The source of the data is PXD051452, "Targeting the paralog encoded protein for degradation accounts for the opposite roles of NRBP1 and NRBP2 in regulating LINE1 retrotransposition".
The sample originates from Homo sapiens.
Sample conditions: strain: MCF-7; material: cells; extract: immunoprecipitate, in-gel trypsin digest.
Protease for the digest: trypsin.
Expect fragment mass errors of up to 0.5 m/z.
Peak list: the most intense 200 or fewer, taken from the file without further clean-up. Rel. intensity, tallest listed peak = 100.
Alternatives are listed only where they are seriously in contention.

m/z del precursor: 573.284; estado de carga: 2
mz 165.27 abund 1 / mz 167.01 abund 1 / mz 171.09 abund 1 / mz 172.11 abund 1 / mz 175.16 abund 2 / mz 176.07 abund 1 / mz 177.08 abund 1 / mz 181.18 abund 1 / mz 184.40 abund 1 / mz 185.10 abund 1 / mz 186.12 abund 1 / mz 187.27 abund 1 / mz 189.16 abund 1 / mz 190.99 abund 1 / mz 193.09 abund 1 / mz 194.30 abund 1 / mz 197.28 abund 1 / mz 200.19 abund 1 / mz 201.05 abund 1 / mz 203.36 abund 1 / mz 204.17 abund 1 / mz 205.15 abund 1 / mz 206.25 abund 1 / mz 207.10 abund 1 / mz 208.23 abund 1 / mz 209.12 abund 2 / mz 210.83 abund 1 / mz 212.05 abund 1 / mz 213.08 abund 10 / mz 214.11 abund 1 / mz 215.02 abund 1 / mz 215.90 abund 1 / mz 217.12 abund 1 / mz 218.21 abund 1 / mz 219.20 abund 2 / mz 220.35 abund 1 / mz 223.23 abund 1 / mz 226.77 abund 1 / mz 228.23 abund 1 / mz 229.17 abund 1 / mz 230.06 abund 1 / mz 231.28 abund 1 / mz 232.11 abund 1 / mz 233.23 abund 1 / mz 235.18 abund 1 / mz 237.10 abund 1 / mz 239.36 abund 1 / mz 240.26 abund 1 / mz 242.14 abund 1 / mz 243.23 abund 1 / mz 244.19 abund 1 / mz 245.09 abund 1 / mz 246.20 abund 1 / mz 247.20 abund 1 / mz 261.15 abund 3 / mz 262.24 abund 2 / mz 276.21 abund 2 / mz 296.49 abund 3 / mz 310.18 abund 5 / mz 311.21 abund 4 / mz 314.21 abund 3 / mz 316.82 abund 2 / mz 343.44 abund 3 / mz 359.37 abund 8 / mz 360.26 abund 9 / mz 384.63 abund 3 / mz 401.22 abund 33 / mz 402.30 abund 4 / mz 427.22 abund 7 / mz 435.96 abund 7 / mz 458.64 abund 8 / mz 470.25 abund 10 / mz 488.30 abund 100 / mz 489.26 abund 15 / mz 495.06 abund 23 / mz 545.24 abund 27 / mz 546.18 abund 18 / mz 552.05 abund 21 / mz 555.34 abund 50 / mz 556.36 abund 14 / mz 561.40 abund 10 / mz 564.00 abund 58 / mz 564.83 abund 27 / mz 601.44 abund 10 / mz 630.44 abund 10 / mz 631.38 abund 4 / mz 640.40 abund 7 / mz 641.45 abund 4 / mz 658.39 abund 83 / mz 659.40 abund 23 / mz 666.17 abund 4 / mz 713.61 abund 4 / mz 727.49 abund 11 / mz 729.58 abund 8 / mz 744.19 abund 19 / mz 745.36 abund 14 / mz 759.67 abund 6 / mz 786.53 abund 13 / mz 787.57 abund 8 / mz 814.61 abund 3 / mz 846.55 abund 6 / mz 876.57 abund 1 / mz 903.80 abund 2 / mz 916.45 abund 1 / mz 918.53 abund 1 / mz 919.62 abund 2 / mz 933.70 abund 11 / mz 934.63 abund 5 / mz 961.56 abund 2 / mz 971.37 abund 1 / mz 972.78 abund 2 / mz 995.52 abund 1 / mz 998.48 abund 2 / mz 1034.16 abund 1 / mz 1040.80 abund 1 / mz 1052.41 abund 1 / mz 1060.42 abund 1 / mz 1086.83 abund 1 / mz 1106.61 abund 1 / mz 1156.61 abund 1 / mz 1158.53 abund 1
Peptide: [+26.0157]-ADFQGISPER
Assignment confidence: fairly high, 85%
Other contenders: other (very low, 15%)
Modifications: an acetaldehyde adduct on the N-terminus; Backbone bonds with an ion: 6 of 9; From protein: Dolichyl-diphosphooligosaccharide--protein glycosyltransferase subunit DAD1 (DAD1, P61803); Residues the ladder does not order: A1-D2, I6-S7, P8-E9
Peak annotations:
488.30,y4+ or b4+
658.39,y6+
564.00,precursor-H2O++
401.22,y3+
545.24,b5+
659.40,y6+ iso1
786.53,y7+
727.49,b7-H2O+
933.70,y8+
213.08,b2+
470.25,b4-H2O+ or y4-H2O+
601.44,y5+
360.26,b3+
787.57,y7+ iso1
934.63,y8+ iso1
402.30,y3+ iso1
175.16,y1+